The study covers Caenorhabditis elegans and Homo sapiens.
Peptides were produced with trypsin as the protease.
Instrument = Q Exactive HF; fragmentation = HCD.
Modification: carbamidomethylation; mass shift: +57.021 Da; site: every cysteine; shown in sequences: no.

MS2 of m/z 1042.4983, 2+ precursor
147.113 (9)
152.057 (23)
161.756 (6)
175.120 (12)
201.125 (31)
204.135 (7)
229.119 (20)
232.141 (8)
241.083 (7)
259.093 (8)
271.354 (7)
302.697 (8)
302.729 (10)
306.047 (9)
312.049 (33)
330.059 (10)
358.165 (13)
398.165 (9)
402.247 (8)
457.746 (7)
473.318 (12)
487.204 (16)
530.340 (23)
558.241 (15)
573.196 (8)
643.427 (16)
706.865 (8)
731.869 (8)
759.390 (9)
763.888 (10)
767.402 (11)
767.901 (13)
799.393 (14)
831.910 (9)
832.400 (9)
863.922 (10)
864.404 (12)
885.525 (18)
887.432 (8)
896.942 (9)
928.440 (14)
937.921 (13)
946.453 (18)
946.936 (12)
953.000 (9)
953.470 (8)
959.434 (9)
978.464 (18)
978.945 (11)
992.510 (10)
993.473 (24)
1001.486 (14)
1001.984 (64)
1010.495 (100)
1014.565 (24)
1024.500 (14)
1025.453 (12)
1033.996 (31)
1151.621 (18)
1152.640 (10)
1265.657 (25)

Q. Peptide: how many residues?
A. A total of 18 residues.

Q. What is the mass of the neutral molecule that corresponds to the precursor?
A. Subtract 1.00728 from the m/z and multiply the result by 2: 2082.982 Da.

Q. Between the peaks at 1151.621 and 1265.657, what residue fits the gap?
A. A residue mass of 114.043, that of asparagine (N), matches the observed gap of 114.036.

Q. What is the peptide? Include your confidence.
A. DLEEANM[+15.9949]NHENQLGGLRK
Match confidence: confident, 99%

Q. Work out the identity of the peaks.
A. y1 = 147.113 | a2 = 201.125 | b2 = 229.119 | b3 = 358.165 | y4 = 473.318 | b4 = 487.204 | y5 = 530.340 | b5 = 558.241 | y6 = 643.427 | y12++ = 706.865 | y13++ = 763.888 | y14-CH4SO++ = 767.402 | y14-CH4SO++ isotope = 767.901 | y14++ = 799.393 | y15++ = 863.922 | y8 = 885.525 | y16++ = 928.440 | precursor-CH4SO++ = 1010.495 | y9 = 1014.565 | precursor-NH3++ = 1033.996 | y10 = 1151.621 | y11 = 1265.657